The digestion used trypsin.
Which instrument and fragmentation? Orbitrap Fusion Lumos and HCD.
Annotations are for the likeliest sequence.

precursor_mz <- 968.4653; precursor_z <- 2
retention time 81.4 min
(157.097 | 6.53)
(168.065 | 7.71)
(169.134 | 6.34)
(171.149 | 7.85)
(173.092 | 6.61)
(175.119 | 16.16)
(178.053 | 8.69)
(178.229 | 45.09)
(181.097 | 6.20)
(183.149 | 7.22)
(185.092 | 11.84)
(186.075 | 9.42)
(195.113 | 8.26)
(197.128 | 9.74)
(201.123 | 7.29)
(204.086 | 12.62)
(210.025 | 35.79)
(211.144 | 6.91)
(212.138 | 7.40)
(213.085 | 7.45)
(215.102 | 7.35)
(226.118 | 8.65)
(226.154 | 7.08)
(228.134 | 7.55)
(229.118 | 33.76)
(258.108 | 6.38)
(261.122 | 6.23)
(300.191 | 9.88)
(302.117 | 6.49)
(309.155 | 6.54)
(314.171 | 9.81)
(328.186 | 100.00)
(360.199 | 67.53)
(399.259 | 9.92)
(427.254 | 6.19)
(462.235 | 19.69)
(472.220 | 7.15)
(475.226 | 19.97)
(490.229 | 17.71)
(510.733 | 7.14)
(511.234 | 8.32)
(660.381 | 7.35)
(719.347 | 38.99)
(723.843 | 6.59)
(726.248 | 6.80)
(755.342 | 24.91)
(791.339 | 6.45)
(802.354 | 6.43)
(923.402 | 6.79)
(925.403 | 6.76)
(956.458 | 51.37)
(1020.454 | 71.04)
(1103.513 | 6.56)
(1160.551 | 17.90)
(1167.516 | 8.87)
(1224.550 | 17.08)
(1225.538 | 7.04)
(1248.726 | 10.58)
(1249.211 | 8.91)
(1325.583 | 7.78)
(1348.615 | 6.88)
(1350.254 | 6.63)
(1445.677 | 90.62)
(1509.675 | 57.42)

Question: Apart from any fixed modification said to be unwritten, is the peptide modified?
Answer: Yes, the peptide bears oxidation on M12 and deamidation on N15.

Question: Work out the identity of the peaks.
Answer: 175.119 -> y1 | 360.199 -> y3 | 475.226 -> y4 | 719.347 -> y6 | 923.402 -> y8 | 1020.454 -> y9 | 510.733 -> y9++ | 1167.516 -> y10 | 1224.550 -> y11 | 1325.583 -> y12 | 1509.675 -> y14 | 755.342 -> y14++ | 229.118 -> b2 | 328.186 -> b3 | 427.254 -> b4 | 956.458 -> y9-CH4SO | 1160.551 -> y11-CH4SO | 1445.677 -> y14-CH4SO | 201.123 -> a2 | 300.191 -> a3 | 399.259 -> a4 | 157.097 -> PS-CO internal | 169.134 -> VP-CO internal | 185.092 -> PS internal | 197.128 -> VP internal | 215.102 -> DV internal | 302.117 -> PGM[Oxidation] internal | 314.171 -> DVV internal | 490.229 -> PSTGF internal | 511.234 -> y9++ isotope

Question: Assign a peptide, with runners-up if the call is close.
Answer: IDVVPSTGFPGM[Oxidation]PFN[Deamidated]GQR (98%)